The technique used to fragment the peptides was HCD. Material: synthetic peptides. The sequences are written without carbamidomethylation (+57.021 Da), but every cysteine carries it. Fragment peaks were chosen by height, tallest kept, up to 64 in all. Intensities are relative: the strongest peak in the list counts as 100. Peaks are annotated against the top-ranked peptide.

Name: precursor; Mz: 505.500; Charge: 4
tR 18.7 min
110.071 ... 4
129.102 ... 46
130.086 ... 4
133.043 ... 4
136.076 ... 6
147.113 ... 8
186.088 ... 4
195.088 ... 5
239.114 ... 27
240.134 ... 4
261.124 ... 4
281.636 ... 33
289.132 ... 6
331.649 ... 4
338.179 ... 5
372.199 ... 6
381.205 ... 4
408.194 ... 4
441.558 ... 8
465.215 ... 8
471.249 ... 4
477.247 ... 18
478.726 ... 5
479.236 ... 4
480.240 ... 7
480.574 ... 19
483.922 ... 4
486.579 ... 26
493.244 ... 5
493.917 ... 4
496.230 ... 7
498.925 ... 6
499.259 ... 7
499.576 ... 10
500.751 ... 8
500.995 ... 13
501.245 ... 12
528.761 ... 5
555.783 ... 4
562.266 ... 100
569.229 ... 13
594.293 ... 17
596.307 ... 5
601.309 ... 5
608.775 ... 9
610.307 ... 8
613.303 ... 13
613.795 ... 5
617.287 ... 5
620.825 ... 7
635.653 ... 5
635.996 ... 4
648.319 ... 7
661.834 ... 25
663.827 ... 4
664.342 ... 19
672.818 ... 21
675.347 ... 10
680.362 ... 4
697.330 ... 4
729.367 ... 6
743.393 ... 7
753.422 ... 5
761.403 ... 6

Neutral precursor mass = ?
2017.971 Da; that is (m/z − 1.00728) times 4.

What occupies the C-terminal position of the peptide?
K (lysine).

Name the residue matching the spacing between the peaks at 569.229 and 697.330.
Observed difference: 128.101. Matching residue: lysine (K). Residue mass: 128.095.

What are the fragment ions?
  147.113 y1
  408.194 y3
  465.215 y4
  562.266 y5
  281.636 y5^2
  675.347 y6
  338.179 y6^2
  613.303 y10^2
  661.834 y11^2
  441.558 y11^3
  594.293 y15^3
  480.240 y16^4
  239.114 b2
  569.229 b5
  697.330 b6
  528.761 b9^2
  608.775 b10^2
  672.818 b11^2
  729.367 b12^2
  486.579 b12^3
  129.102 y1-H2O
  130.086 y1-NH3
  663.827 b11-H2O^2
  500.995 parent-H2O^4
  501.245 parent-NH3^4
  261.124 PY internal
  289.132 CK internal
  648.319 PYVCK internal
  761.403 PYVCKL internal
  110.071 immonium H
  133.043 immonium C(cam)
  136.076 immonium Y

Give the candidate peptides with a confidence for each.
THSNEKPYVCKLPGCTK
Chance of being right: 0.99